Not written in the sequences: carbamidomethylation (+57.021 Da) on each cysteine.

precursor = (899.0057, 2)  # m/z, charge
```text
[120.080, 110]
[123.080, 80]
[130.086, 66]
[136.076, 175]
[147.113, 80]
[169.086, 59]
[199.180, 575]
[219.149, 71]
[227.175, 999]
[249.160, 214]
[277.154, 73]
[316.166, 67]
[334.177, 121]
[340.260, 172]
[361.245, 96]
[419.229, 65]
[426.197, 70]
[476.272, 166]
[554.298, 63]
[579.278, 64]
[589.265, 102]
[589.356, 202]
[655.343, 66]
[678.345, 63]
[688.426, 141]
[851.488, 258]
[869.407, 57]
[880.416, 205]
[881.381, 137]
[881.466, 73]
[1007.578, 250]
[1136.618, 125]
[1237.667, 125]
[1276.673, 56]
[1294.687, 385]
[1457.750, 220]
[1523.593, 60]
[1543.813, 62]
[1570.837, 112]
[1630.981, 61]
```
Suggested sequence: ILLYGTEGVYVIDTIK (very high, 99%)
Modified residues: none; Molecular formula: C85H137N17O25; Calculated monoisotopic mass: 1795.9972 Da; Precursor mass error: -0.2 ppm; Share of listed intensity explained: 76%; Neutral mass: 1795.997 Da
Fragment ions:
b2 227.175
a2 199.180
y12 1294.687
y7 851.488
y9 1007.578
y13 1457.750
LY-CO internal 249.160
y5 589.356
immonium Y 136.076
b3 340.260
y4 476.272
y6 688.426
y11 1237.667
y10 1136.618
LYG internal 334.177
y14 1570.837
y3 361.245
y1 147.113
LY internal 277.154
y1-NH3 130.086
GVYV internal 419.229
y12-H2O 1276.673

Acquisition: Organism(s): Prevotella intermedia ATCC 25611 = DSM 20706. Recorded for this sample: strain: ATCC 25611. Protein digestion was performed with trypsin. Measurements were performed with Orbitrap Fusion Lumos as the instrument.